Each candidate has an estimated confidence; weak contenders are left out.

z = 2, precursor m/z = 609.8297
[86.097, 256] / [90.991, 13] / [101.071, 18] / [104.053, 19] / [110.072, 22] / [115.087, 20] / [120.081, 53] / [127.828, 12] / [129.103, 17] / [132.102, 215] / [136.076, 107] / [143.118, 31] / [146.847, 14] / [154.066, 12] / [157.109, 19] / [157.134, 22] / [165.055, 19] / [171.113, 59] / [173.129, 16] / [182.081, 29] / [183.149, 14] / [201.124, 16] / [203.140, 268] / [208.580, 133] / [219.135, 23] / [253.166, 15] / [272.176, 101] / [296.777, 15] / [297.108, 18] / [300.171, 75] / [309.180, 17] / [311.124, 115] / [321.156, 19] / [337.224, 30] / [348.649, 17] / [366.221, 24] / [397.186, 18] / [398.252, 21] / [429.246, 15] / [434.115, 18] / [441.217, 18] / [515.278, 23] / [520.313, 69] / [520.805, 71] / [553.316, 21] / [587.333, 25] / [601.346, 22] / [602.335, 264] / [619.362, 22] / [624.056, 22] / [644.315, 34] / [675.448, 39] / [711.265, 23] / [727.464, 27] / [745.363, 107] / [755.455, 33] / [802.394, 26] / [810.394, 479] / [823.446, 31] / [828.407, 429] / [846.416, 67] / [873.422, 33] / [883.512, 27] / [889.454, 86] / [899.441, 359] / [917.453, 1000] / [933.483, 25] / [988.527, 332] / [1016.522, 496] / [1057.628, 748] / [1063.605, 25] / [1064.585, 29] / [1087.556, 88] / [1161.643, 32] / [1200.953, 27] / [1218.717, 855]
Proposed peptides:
- RLMNETTAVAL - very strong, 99%
Precursor error: +0.9 ppm
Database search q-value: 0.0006
Measured neutral mass: 1217.645 Da
Residues whose order the peaks leave open: R1-N4
Fragment matches: 917.453 is b8 | 1016.522 is b9 | 828.407 is b7-18 | 899.441 is b8-18 | 988.527 is a9 | 203.140 is y2 | 86.097 is L/I immonium | 132.102 is y1 | 745.363 is b6 | 1087.556 is b10 | 889.454 is a8 | 846.416 is b7 | 171.113 is AV internal | 644.315 is b5 | 143.118 is AV-28 internal | 515.278 is b4 | 104.053 is M immonium | 253.166 is b2-17

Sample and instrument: The sample is from Homo sapiens. Survey of the MHC class I immunopeptidome of primary high-grade serous ovarian cancer tumors to find tumor-specific antigens, including those from non-exonic and aberrantly expressed sequences. Each tumor was analysed separately, with some tumors injected twice; there are no treatment or control groups. Sample conditions: material: ovarian tumor tissue; clinical group: high-grade serous ovarian carcinoma; extract: MHC class I immunoprecipitated peptides (W6/32). Enzyme: none (no digestion step). The spectra were recorded on Q Exactive HF.